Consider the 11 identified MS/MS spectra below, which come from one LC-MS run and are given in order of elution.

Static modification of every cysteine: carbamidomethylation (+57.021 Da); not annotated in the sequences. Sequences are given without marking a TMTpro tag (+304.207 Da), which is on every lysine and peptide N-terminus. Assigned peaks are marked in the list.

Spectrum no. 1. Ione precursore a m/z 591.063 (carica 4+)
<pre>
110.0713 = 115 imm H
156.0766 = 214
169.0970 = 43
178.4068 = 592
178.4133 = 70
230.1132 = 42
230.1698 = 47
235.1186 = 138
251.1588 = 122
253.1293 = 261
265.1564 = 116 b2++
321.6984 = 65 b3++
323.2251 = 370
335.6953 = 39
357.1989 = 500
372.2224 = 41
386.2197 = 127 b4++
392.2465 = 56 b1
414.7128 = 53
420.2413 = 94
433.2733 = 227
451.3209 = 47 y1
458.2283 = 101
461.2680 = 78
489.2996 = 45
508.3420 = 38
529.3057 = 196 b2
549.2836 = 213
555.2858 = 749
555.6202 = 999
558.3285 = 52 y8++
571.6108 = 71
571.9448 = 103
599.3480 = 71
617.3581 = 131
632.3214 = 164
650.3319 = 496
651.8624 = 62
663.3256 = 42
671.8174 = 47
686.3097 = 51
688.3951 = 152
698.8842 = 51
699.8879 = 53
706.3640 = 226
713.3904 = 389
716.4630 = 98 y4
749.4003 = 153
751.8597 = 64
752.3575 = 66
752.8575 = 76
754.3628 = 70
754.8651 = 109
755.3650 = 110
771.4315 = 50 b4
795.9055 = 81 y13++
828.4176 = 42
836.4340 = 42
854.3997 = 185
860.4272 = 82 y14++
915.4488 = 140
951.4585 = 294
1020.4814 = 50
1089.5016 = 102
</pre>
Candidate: SHLESSDGEAGRDPPAK
Assignment confidence: 85%
Theoretical neutral mass: 2360.2217 Da
Intensity explained: 11%
Cleavages seen: 7 of 16
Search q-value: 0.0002
Precursor neutral mass: 2360.223 Da
Peptide ends: one end was not made by the enzyme

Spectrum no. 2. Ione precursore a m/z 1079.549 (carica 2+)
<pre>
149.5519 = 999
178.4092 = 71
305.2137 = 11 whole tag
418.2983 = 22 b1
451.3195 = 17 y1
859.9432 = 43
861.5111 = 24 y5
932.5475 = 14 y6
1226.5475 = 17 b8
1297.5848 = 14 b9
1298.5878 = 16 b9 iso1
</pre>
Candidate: IYEDNGDDAPQNAK
Assignment confidence: 90%
Theoretical neutral mass: 2157.0835 Da
Intensity explained: 11%
Cleavages seen: 4 of 13
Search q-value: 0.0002
Precursor neutral mass: 2157.083 Da
Peptide ends: one end was not made by the enzyme

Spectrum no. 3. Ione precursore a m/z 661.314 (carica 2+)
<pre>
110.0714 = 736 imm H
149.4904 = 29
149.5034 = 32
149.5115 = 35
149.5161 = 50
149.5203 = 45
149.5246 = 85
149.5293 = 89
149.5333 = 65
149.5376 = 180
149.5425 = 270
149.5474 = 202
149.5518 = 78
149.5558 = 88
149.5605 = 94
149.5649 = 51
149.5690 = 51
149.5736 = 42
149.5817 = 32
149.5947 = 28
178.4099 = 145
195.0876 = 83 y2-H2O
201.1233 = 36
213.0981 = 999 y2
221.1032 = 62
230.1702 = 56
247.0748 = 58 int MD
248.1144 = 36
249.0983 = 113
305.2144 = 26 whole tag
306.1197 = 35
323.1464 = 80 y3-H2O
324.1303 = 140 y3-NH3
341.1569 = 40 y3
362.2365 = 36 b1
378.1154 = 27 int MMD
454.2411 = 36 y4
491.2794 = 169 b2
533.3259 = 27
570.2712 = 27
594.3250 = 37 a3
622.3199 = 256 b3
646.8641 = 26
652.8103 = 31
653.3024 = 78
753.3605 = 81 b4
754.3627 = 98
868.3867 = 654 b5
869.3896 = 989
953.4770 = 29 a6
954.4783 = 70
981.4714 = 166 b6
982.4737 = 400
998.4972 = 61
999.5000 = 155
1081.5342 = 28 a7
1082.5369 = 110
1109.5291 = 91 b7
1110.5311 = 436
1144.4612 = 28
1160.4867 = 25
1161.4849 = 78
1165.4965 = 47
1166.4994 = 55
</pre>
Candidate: GEMMDLQHG
Assignment confidence: 99%
Theoretical neutral mass: 1320.6127 Da
Intensity explained: 44%
Cleavages seen: 7 of 8
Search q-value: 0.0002
Precursor neutral mass: 1320.613 Da
Peptide ends: one end was not made by the enzyme

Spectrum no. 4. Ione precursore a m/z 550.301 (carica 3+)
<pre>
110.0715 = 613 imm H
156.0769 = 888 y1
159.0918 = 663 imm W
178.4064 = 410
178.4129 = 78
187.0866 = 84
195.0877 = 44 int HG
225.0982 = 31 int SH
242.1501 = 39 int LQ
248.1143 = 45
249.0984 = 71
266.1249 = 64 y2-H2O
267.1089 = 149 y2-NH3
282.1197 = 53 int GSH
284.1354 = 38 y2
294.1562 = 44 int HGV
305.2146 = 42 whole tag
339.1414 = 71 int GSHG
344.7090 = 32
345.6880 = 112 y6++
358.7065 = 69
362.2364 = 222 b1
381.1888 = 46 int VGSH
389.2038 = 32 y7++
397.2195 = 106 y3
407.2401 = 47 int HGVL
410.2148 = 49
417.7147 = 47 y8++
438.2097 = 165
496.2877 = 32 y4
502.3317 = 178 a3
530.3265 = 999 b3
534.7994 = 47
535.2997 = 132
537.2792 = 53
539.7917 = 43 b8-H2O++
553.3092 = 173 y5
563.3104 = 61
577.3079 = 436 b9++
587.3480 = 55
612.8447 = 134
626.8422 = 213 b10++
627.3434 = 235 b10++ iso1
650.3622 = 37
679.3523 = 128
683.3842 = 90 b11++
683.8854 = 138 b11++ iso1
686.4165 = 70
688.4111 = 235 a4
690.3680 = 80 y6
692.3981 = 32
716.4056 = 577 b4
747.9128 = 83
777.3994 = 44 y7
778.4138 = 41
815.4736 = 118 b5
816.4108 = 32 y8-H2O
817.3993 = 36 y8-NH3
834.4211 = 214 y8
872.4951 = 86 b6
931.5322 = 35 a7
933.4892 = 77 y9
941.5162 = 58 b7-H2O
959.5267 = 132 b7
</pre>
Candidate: GPAWVGSHGVLQH
Assignment confidence: 99%
Theoretical neutral mass: 1647.8806 Da
Intensity explained: 80%
Cleavages seen: 11 of 12
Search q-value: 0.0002
Precursor neutral mass: 1647.881 Da
Peptide ends: one end was not made by the enzyme

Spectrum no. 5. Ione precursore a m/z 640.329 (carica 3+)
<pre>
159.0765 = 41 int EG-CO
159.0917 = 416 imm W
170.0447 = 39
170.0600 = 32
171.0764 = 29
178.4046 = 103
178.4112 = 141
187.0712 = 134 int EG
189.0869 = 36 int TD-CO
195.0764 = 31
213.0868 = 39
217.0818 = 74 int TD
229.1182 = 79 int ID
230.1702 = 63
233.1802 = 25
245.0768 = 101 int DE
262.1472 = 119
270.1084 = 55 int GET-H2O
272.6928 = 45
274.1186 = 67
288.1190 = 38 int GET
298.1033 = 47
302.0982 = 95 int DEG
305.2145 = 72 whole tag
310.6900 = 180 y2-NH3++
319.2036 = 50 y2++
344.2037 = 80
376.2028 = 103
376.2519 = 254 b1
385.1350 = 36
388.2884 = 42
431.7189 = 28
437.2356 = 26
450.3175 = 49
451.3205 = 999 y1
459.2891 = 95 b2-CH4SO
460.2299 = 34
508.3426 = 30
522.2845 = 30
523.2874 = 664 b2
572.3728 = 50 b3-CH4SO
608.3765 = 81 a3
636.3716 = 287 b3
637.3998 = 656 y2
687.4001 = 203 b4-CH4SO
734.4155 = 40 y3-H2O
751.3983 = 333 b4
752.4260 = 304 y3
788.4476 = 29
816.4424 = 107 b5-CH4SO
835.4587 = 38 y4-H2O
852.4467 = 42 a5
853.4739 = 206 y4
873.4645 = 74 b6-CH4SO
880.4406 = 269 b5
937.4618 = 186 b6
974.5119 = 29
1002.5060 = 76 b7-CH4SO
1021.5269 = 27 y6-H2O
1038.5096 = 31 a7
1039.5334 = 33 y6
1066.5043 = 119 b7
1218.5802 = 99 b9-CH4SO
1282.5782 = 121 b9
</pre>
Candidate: AM[Oxidation]IDEGETDWK
Assignment confidence: 99%
Theoretical neutral mass: 1917.9639 Da
Intensity explained: 84%
Cleavages seen: 10 of 10
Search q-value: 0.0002
Precursor neutral mass: 1917.965 Da
Peptide ends: one end was not made by the enzyme

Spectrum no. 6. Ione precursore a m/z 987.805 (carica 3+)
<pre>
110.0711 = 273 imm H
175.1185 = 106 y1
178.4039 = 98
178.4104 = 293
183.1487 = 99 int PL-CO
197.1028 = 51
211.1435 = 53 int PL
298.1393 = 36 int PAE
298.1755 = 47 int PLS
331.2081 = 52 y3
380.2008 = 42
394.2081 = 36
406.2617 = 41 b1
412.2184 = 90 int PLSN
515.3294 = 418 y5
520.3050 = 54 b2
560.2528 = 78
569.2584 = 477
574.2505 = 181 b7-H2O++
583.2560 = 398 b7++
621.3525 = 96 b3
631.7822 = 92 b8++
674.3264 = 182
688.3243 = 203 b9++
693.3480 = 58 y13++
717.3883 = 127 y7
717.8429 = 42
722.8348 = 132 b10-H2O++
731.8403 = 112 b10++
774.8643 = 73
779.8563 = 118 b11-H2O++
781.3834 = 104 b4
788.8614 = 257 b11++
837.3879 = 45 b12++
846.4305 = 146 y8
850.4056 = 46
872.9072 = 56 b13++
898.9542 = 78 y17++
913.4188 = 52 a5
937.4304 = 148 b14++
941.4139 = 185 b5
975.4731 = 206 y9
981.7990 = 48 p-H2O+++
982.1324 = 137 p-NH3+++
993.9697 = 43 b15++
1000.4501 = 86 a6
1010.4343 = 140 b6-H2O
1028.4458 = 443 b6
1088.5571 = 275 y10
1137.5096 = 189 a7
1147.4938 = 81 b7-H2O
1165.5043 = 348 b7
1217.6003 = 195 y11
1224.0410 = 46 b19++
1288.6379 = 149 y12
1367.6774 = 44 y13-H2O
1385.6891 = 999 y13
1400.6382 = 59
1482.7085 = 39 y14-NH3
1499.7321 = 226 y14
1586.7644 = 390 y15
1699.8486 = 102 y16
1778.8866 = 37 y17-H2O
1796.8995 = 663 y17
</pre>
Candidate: TNTCCSHPLSNPAELEESDALGVR
Assignment confidence: 99%
Theoretical neutral mass: 2960.3929 Da
Intensity explained: 86%
Cleavages seen: 20 of 23
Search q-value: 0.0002
Precursor neutral mass: 2960.393 Da
Peptide ends: one end was not made by the enzyme

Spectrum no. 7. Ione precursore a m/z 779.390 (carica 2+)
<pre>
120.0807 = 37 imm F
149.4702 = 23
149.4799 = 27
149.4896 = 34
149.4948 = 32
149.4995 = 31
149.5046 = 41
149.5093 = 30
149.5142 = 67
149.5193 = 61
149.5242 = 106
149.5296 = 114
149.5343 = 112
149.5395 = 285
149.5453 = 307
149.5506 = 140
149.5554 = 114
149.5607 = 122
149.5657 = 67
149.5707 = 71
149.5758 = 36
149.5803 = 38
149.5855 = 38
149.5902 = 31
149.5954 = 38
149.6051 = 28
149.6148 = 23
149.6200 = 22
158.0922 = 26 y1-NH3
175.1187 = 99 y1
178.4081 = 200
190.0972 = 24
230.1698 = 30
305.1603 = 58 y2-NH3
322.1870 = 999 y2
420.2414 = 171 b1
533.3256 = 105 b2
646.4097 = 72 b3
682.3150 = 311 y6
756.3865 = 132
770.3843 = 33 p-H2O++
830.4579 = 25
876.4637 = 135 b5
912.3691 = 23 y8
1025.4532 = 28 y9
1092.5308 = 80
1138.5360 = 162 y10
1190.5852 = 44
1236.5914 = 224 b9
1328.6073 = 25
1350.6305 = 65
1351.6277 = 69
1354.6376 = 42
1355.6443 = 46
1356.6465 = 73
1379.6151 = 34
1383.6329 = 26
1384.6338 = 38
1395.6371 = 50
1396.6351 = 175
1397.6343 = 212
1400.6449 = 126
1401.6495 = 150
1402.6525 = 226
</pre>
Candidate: DIIS[Formyl]DTSGDFR
Assignment confidence: 85%
Theoretical neutral mass: 1556.7643 Da
Intensity explained: 39%
Cleavages seen: 6 of 10
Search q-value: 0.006
Precursor neutral mass: 1556.765 Da

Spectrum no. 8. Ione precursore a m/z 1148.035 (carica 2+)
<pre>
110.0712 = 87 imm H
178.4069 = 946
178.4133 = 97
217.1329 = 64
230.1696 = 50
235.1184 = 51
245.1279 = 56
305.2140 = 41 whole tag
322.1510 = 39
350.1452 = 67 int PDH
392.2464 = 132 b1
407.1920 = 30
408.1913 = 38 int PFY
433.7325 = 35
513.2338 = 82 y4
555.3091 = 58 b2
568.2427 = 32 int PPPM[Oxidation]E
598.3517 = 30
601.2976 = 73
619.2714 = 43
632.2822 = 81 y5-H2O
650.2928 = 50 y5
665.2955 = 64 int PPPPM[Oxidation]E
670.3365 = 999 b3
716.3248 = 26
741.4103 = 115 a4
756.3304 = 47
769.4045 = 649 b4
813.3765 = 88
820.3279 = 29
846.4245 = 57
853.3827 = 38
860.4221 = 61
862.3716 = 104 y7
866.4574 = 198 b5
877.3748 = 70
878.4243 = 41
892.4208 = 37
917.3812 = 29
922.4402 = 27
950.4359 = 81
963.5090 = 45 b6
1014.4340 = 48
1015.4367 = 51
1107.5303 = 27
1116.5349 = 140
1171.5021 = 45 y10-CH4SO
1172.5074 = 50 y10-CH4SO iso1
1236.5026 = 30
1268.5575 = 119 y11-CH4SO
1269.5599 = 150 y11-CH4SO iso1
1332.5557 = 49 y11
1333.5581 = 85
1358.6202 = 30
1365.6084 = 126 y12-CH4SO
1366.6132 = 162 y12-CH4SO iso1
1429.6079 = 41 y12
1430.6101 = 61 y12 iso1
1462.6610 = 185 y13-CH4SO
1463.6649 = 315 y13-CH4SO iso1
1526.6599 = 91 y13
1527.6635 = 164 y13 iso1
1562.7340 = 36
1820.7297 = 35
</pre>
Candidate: SYDVPPPPM[Oxidation]EPDHPFYS
Assignment confidence: 98%
Theoretical neutral mass: 2294.0526 Da
Intensity explained: 63%
Cleavages seen: 9 of 16
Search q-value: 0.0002
Precursor neutral mass: 2294.055 Da
Peptide ends: one end was not made by the enzyme

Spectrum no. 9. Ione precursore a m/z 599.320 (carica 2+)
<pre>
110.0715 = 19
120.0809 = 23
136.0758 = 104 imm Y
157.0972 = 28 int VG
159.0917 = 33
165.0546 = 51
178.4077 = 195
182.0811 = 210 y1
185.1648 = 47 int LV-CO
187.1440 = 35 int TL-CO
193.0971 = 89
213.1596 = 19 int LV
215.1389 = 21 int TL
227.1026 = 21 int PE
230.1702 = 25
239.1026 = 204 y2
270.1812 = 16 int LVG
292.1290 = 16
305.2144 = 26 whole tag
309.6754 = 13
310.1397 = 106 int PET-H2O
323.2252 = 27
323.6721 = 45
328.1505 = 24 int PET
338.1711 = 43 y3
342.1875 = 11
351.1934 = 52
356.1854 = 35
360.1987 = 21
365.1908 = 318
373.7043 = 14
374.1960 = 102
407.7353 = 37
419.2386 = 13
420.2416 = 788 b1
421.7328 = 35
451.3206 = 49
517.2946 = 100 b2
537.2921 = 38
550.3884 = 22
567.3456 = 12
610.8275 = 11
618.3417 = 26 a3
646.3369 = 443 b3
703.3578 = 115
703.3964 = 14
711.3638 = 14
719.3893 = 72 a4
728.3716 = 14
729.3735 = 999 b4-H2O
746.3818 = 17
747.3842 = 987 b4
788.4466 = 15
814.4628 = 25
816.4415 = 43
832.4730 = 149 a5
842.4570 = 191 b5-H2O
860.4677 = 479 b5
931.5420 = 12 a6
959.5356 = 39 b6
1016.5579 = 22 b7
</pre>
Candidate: DPETLVGY
Assignment confidence: 99%
Theoretical neutral mass: 1196.6250 Da
Intensity explained: 77%
Cleavages seen: 7 of 7
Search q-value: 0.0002
Precursor neutral mass: 1196.625 Da
Peptide ends: one end was not made by the enzyme

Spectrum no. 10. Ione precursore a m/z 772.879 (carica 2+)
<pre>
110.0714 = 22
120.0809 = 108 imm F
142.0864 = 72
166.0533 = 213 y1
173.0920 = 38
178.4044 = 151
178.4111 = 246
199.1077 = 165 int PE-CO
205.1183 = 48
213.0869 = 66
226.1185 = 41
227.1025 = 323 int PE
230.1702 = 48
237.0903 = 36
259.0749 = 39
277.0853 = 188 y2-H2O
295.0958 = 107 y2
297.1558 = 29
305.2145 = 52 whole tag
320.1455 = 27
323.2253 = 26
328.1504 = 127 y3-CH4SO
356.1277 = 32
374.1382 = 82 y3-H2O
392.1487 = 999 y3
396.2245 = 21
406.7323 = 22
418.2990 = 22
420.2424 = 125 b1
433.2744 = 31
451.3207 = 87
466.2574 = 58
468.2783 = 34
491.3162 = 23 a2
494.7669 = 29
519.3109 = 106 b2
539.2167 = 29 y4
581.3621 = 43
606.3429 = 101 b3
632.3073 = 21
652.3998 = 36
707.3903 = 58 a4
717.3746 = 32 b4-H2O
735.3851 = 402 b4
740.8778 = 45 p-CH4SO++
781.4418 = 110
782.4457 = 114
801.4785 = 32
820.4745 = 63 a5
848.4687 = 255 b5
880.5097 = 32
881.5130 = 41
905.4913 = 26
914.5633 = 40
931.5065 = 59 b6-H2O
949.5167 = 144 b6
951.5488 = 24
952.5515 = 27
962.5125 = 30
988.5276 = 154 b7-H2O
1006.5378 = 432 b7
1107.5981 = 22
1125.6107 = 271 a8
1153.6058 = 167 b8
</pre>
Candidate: DVSELTGFPEM[Oxidation]
Assignment confidence: 99%
Theoretical neutral mass: 1543.7401 Da
Intensity explained: 73%
Cleavages seen: 10 of 10
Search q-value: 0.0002
Precursor neutral mass: 1543.743 Da
Peptide ends: one end was not made by the enzyme

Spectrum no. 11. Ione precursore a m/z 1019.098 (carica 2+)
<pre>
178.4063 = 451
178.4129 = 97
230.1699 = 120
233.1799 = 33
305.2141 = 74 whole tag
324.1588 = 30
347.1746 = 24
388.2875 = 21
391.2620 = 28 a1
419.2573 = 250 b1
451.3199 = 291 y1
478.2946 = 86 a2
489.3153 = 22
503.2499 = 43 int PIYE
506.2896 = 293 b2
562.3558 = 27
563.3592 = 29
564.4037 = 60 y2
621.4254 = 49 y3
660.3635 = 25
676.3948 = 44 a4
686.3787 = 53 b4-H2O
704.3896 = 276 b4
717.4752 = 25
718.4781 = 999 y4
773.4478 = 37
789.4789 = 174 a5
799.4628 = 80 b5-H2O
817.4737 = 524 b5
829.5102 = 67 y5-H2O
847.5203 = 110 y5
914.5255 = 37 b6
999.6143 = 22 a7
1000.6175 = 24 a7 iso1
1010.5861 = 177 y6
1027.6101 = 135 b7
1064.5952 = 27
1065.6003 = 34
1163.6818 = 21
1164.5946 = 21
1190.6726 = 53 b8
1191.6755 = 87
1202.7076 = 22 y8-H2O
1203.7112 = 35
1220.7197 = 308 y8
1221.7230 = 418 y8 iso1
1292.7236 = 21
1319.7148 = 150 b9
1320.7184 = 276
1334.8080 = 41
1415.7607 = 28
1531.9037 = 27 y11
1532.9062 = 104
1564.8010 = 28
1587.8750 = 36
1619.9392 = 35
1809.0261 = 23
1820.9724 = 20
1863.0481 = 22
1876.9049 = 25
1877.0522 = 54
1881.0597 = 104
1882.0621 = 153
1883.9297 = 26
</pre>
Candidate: NSPTLPIYEPGLK
Assignment confidence: 99%
Theoretical neutral mass: 2036.1803 Da
Intensity explained: 69%
Cleavages seen: 11 of 12
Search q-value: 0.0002
Precursor neutral mass: 2036.181 Da
Peptide ends: one end was not made by the enzyme

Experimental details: Biological source: Homo sapiens. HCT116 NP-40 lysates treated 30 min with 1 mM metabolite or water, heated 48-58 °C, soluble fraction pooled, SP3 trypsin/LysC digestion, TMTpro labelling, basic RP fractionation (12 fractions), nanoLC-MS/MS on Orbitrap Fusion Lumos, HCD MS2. Sample details: strain: HCT116; material: cell lysate; extract: soluble fraction after 48-58 °C heat gradient; multiplexed treatments: water control, O-acetyl-ADP-ribose, ADP-ribose, nicotinamide, NAD, AMP (1 mM each). Cleavage enzyme: trypsin. How were the spectra acquired? On Orbitrap Fusion Lumos, using HCD.